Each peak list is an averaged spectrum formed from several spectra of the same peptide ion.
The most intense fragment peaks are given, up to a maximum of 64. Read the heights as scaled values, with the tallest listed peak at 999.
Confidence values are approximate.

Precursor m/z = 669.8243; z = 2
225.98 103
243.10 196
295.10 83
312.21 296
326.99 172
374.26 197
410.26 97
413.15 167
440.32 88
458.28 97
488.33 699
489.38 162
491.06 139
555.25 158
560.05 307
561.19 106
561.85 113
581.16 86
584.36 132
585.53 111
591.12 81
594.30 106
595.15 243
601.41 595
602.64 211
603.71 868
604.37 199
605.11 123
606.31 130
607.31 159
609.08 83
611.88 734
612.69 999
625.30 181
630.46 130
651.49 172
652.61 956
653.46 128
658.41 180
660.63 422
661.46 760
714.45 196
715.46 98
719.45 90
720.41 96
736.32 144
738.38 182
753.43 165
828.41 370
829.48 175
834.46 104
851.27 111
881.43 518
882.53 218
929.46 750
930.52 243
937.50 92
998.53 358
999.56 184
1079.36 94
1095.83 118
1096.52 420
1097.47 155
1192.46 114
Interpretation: NQS(ph)TNLLNNIK
Confidence: secure
Matched intensity: 48%
Order taken from the database: none
Fragment ions: b2 (243.10) | b3-H3PO4 (312.21) | y3 (374.26) | b4-H3PO4 (413.15) | y4 (488.33) | y4 isotope (489.38) | y5-NH3 (584.36) | y5 (601.41) | y10 2+ (612.69) | b5 (625.30) | p-H2O 2+ (660.63) | y6 (714.45) | y6 isotope (715.46) | b6 (738.38) | b7-H3PO4 (753.43) | y7 (828.41) | y7 isotope (829.48) | b7 (851.27) | y8 (929.46) | y8 isotope (930.52) | y9-H3PO4 (998.53) | y9-H3PO4 isotope (999.56) | b9 (1079.36) | y9 (1096.52) | y9 isotope (1097.47) | b10 (1192.46)

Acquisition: Species sampled: Plasmodium falciparum. The spectra were recorded with CID fragmentation. Fragments were measured at unit resolution, so match them within 0.5 m/z.